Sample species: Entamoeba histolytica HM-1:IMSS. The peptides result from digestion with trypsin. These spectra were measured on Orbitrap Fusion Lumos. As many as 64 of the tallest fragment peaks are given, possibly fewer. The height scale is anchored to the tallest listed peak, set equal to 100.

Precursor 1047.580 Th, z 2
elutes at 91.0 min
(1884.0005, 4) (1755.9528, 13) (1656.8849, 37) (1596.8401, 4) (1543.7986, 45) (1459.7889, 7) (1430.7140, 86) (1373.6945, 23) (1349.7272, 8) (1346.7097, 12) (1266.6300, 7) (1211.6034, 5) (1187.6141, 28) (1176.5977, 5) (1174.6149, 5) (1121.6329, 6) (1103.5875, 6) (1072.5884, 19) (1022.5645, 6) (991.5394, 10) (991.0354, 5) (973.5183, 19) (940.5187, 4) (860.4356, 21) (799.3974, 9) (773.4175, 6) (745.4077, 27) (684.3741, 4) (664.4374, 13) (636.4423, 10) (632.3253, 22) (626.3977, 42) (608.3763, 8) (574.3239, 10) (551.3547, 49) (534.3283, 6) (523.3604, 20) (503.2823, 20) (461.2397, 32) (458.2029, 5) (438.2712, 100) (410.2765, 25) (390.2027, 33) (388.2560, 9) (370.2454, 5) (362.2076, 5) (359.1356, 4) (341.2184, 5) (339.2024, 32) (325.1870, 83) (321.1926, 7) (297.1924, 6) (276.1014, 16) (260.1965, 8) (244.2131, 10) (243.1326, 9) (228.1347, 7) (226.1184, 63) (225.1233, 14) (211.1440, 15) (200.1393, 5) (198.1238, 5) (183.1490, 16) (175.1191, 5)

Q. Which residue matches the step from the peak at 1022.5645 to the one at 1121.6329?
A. Observed difference: 99.0684. Matching residue: valine (V). Residue mass: 99.0684.

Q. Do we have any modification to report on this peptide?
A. No, none to report.

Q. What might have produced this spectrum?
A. IPQVLLGWDVLDIEDQLK (confidence 99%)

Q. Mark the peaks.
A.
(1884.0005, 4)[y16] (1755.9528, 13)[y15] (1656.8849, 37)[y14] (1596.8401, 4)[unassigned] (1543.7986, 45)[y13] (1459.7889, 7)[unassigned] (1430.7140, 86)[y12] (1373.6945, 23)[y11] (1349.7272, 8)[unassigned] (1346.7097, 12)[unassigned] (1266.6300, 7)[unassigned] (1211.6034, 5)[unassigned] (1187.6141, 28)[y10] (1176.5977, 5)[unassigned] (1174.6149, 5)[unassigned] (1121.6329, 6)[b10] (1103.5875, 6)[unassigned] (1072.5884, 19)[y9] (1022.5645, 6)[b9] (991.5394, 10)[y17(2+) isotope] (991.0354, 5)[y17(2+)] (973.5183, 19)[y8] (940.5187, 4)[unassigned] (860.4356, 21)[y7] (799.3974, 9)[unassigned] (773.4175, 6)[unassigned] (745.4077, 27)[y6] (684.3741, 4)[unassigned] (664.4374, 13)[b6] (636.4423, 10)[a6] (632.3253, 22)[y5] (626.3977, 42)[unassigned] (608.3763, 8)[internal-PQVLLG] (574.3239, 10)[unassigned] (551.3547, 49)[b5] (534.3283, 6)[b5-NH3] (523.3604, 20)[a5] (503.2823, 20)[y4] (461.2397, 32)[unassigned] (458.2029, 5)[internal-GWDV] (438.2712, 100)[b4] (410.2765, 25)[a4] (390.2027, 33)[unassigned] (388.2560, 9)[y3] (370.2454, 5)[y3-H2O] (362.2076, 5)[unassigned] (359.1356, 4)[internal-GWD] (341.2184, 5)[internal-QVL] (339.2024, 32)[b3] (325.1870, 83)[internal-PQV] (321.1926, 7)[b3-H2O] (297.1924, 6)[unassigned] (276.1014, 16)[unassigned] (260.1965, 8)[y2] (244.2131, 10)[unassigned] (243.1326, 9)[internal-IE] (228.1347, 7)[internal-QV] (226.1184, 63)[internal-PQ] (225.1233, 14)[internal-IE-H2O] (211.1440, 15)[b2] (200.1393, 5)[internal-QV-CO] (198.1238, 5)[internal-PQ-CO] (183.1490, 16)[a2] (175.1191, 5)[unassigned]

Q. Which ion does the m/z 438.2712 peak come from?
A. That's b4 at m/z 438.2712, in other words the first 4 residues (IPQV), charge 1+.

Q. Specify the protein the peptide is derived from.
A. Queuosine 5'-phosphate N-glycosylase/hydrolase (EHI_098190, C4LXA2), residues 215 to 232.

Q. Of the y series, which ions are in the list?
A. y2, y3, y4, y5, y6, y7, y8, y9, y10, y11, y12, y13, y14, y15, y16 and y17.